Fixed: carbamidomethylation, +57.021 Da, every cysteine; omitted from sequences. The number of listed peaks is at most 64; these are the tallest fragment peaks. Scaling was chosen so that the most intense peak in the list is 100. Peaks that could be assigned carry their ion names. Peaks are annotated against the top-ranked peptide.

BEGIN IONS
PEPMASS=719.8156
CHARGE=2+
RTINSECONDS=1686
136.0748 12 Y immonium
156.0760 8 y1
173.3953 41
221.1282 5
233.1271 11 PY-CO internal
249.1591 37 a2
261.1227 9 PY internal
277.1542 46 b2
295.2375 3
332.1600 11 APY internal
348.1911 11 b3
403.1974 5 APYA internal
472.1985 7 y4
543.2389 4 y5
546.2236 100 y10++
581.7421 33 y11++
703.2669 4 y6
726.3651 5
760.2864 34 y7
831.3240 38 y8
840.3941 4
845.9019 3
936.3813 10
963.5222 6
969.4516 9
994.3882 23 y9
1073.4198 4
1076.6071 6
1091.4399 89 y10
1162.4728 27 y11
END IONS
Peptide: YLAPYAGCAMGQH
Confidence in the match: 0.99
Theoretical neutral mass: 1437.6169 Da | Precursor error: -0.2 ppm | Observed mass: 1437.617 Da | Specificity: one end was not made by the enzyme

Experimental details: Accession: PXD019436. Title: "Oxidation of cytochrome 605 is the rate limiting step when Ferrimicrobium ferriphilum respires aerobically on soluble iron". The sample under study is from Ferrimicrobium acidiphilum DSM 19497. The sample: run type: fraction series; strain: DSM 19497; material: cells; fraction: basic reverse phase fraction 10. Digestion enzyme: trypsin. Peptides were fragmented with HCD and the spectra were recorded on Orbitrap Fusion.